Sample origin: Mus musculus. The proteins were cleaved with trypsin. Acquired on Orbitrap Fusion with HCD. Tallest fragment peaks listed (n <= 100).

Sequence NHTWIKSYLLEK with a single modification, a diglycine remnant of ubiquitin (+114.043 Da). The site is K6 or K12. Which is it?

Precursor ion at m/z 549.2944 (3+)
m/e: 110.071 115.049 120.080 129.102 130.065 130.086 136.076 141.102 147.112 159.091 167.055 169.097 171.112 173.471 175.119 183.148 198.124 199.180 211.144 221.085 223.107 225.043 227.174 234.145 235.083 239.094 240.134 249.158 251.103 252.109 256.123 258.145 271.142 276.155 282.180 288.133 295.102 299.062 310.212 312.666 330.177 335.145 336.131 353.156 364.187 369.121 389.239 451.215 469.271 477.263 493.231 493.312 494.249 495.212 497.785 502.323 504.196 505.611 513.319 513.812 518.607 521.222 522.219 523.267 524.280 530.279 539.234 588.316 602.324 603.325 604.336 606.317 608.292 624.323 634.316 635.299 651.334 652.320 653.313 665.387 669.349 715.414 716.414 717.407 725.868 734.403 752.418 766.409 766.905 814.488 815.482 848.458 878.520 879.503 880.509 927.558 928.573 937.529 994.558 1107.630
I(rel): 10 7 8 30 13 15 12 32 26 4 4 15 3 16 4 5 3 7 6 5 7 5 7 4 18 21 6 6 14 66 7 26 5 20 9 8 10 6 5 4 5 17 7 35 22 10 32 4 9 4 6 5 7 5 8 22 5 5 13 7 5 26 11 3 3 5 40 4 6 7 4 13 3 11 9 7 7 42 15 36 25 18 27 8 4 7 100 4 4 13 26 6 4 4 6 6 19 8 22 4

Judged by y3 at 389.239, y5 at 665.387 and y6 at 752.418, the fit is to K6 and not to K12. The modified site is K6, giving NHTWIK[GG]SYLLEK.

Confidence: firm, 99%
Assignments:
imm. H: 110.071
y1-H2O: 129.102
y1-NH3: 130.086
imm. Y: 136.076
y1: 147.112
imm. W: 159.091
LL-CO internal: 199.180
SY-CO internal: 223.107
LL internal: 227.174
b2-NH3: 235.083
SY internal: 251.103
b2: 252.109
y2-H2O: 258.145
y2: 276.155
TW internal: 288.133
K[GG]S internal: 330.177
b3-H2O: 335.145
b3-NH3: 336.131
b3: 353.156
SYL internal: 364.187
y3: 389.239
y7²⁺: 497.785
y4: 502.323
b4-H2O: 521.222
b4: 539.234
a5: 624.323
b5-NH3: 635.299
b5: 652.320
y5: 665.387
y6-H2O: 734.403
y6: 752.418
y11²⁺: 766.409
y11²⁺ iso1: 766.905
y7: 994.558
y8: 1107.630
Probably co-isolated: APLVLEQGLR, 2+, precursor 548.33. Ions: b2 169.097, y1 175.119, b3 282.180, y5 602.324, y6 715.414, y8 927.558